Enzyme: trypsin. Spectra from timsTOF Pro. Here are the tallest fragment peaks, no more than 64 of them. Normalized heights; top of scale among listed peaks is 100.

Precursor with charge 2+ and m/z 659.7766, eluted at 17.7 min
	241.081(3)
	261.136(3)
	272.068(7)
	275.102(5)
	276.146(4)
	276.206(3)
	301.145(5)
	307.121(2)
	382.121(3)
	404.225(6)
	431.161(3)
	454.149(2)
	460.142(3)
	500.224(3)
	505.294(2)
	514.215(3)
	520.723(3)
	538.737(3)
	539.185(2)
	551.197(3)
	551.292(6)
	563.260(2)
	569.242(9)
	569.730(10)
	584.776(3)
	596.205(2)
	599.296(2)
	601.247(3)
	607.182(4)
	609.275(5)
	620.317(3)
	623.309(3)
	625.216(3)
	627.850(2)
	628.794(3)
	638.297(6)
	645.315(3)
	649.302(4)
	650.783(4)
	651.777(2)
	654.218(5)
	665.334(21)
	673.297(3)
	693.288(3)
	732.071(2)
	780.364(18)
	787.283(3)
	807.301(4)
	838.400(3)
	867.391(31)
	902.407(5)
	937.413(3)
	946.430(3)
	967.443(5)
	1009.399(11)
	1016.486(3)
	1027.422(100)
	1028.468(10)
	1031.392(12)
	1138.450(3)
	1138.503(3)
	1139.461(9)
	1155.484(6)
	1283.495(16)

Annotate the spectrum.
404.225 y3 +TQR, 551.292 y4 +F, 665.334 y5 +N, 780.364 y6 +D, 867.391 y7 +S, 1027.422 y8 +C[Carbamidomethyl], 514.215 y8^2, 1155.484 y9 +Q, 539.185 b4, 654.218 b5 +D, 1009.399 y8-H2O, 1138.450 y9-NH3, 569.242 y9-H2O^2, 569.730 y9-NH3^2, 275.102 b2-NH3

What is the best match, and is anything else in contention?
  YQC[Carbamidomethyl]SDNFTQR (confidence 0.99)